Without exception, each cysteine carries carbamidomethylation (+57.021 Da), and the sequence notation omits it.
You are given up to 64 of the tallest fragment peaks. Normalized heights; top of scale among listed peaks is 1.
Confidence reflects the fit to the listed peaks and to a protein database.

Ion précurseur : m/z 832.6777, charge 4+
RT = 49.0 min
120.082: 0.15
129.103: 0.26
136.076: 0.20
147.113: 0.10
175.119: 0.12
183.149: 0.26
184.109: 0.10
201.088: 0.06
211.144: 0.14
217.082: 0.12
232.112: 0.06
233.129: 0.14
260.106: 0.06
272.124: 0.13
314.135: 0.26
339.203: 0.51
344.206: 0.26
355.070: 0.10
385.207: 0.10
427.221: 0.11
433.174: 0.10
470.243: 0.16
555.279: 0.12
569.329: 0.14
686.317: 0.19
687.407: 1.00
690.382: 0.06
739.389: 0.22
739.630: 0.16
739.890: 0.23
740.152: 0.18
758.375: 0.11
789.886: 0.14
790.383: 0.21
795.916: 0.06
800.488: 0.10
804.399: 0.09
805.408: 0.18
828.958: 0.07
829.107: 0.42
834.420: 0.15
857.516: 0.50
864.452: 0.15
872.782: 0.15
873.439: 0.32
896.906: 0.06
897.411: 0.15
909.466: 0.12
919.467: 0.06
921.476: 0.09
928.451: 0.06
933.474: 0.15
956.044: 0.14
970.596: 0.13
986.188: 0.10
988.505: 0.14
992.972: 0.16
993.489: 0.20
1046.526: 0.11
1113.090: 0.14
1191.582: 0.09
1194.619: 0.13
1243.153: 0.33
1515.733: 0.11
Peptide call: RTDPIQ[+0.9840]MPYGDVLIHAGDFTELGLPSEVKK, probability 70%; else RTDPIQMPYGDVLIHAGDFTELGLPSEVKK isolated at M+1, probability 15%
The extra dalton could be deamidation or an isotope peak.
Protein's organism: Homo sapiens
Observed mass: 3326.682 Da
Matched peaks, assuming the first:
ion	m/z
y1 +K	147.113
y6	687.407
y6++	344.206
y7 +L	800.488
y8 +G	857.516
y9 +L	970.596
y15++	795.916
y16++ +H	864.452
y21++	1113.090
y22++ +Y	1194.619
y23++ +P	1243.153
y23+++	829.107
y24+++ +M	872.782
b4	470.243
b17++	933.474
y1-H2O	129.103
int. GDV	272.124
int. TDP	314.135
int. GDVL	385.207
int. TDPI	427.221
int. PYGD	433.174
immonium F	120.082
immonium Y	136.076

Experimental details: Origin (species): Homo sapiens. These are HCD spectra.